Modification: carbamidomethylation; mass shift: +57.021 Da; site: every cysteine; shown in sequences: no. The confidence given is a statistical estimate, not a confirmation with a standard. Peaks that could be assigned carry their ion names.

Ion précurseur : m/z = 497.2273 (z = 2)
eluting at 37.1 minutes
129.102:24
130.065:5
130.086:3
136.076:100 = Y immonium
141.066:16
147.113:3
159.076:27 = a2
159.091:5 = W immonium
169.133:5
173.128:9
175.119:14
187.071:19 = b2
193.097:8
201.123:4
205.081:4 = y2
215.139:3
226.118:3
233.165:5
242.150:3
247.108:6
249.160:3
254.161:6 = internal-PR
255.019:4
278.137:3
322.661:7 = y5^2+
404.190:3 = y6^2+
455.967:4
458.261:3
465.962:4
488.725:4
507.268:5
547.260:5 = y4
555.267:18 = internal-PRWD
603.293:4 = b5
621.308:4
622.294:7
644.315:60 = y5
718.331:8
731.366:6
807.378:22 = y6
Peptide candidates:
  GEYPRWDA (almost certain)
Modified residues: none
Calculated mass: 992.4352 Da
Mass error: +4.9 ppm
Intensity explained: 63%
Bonds covered: 5 of 7
Protein: Beta-crystallin A3 (CRYBA1, P05813)
Location: 91-98
Species: Homo sapiens
Peptide ends: one end was not made by the enzyme

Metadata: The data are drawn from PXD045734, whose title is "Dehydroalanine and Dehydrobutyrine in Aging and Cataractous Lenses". The sample was prepared from Homo sapiens. Lens regions homogenized and split into water-soluble, urea-soluble and urea-insoluble fractions; reduced, alkylated, trypsin-digested, STAGE-tip cleaned; nanoLC C18 90-min gradient, Q Exactive Plus, data-dependent HCD MS/MS. Experimental condition: material: lens fiber cells; extract: urea-insoluble fraction; lens region: outer nucleus. The protein sample was treated with trypsin for digestion. The data were collected using HCD fragmentation.